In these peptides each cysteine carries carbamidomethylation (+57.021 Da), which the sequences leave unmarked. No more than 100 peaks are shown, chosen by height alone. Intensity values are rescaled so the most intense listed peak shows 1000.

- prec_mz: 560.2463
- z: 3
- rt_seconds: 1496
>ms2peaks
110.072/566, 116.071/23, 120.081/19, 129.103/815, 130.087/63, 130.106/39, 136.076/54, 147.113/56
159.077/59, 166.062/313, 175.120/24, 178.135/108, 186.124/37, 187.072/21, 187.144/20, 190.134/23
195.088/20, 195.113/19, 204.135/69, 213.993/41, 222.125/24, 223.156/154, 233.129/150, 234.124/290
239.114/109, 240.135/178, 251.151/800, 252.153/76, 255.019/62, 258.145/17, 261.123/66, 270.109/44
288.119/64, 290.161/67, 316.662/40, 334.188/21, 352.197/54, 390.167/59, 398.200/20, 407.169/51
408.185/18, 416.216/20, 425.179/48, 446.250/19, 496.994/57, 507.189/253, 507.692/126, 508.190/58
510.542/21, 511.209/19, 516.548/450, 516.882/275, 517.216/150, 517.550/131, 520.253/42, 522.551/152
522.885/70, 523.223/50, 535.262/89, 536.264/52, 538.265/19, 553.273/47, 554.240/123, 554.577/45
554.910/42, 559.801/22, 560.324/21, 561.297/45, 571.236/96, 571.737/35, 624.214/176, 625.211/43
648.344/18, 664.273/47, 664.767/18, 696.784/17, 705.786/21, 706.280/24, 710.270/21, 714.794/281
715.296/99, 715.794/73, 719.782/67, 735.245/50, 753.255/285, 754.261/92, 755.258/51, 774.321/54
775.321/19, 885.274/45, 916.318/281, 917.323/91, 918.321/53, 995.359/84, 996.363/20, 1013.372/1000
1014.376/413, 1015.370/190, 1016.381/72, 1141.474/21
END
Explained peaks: 624.214 -> y4, 753.255 -> y5, 916.318 -> y6, 1013.372 -> y7, 507.189 -> y7++, 1141.474 -> y8, 571.236 -> y8++, 664.273 -> y10++, 714.794 -> y11++, 522.551 -> y12+++, 251.151 -> b2, 352.197 -> b3, 538.265 -> b5, 735.245 -> y5-H2O, 995.359 -> y7-H2O, 705.786 -> y11-H2O++, 706.280 -> y11-NH3++, 774.321 -> y12-H2O++, 334.188 -> b3-H2O, 520.253 -> b5-H2O, 648.344 -> b6-H2O, 223.156 -> a2, 554.240 -> precursor-H2O+++, 159.077 -> internal TG, 187.072 -> internal GE, 233.129 -> internal PY-CO, 239.114 -> internal HT, 240.135 -> internal EK-H2O, 258.145 -> internal EK, 261.123 -> internal PY, 270.109 -> internal TGE-H2O, 288.119 -> internal TGE, 390.167 -> internal PYE, 425.179 -> internal HTGE, 110.072 -> Imm-H, 136.076 -> Imm-Y, 252.153 -> b2 13C, 507.692 -> y7++ 13C, 508.190 -> y7++ 13C2, 522.885 -> y12+++ 13C, 523.223 -> y12+++ 13C2, 554.577 -> precursor-H2O+++ 13C, 554.910 -> precursor-H2O+++ 13C2, 571.737 -> y8++ 13C, 625.211 -> y4 13C, 715.296 -> y11++ 13C, 715.794 -> y11++ 13C2, 754.261 -> y5 13C, 755.258 -> y5 13C2, 917.323 -> y6 13C, 918.321 -> y6 13C2, 996.363 -> y7-H2O 13C, 1014.376 -> y7 13C, 1015.370 -> y7 13C2, 1016.381 -> y7 13C3
Candidate peptides:
  IHTGEKPYECREC: 45%
  LHTGEKPYECREC: 45%
Measured neutral mass: 1677.717 Da

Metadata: The sample comes from Homo sapiens. Peptide fragmentation: HCD.